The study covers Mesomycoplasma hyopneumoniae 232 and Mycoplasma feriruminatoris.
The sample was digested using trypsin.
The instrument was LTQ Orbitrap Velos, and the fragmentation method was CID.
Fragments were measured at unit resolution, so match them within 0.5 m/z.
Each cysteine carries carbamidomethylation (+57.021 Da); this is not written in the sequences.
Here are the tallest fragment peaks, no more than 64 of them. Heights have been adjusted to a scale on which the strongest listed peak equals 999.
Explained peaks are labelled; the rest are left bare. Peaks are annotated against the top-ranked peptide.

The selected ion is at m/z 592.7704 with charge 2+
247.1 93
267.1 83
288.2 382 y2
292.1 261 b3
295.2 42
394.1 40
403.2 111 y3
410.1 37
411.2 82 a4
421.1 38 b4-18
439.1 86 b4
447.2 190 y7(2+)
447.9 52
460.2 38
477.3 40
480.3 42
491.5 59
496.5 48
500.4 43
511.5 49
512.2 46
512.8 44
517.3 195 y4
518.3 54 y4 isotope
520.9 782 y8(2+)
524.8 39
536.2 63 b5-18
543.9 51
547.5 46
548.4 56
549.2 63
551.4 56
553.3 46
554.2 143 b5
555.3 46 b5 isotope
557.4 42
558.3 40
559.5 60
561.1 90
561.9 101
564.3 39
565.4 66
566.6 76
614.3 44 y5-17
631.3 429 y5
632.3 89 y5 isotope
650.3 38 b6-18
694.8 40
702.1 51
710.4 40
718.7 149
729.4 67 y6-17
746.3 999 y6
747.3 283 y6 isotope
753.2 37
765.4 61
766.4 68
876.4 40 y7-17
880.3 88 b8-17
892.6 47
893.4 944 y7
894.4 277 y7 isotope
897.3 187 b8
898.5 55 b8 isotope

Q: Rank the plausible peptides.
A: SGFFDNNDLR (0.99)

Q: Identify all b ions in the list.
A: b3, b4, b5 and b8.

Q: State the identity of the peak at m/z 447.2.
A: The ion observed at m/z 447.2 is y7(2+). It represents the last 7 residues (FDNNDLR), charge 2+.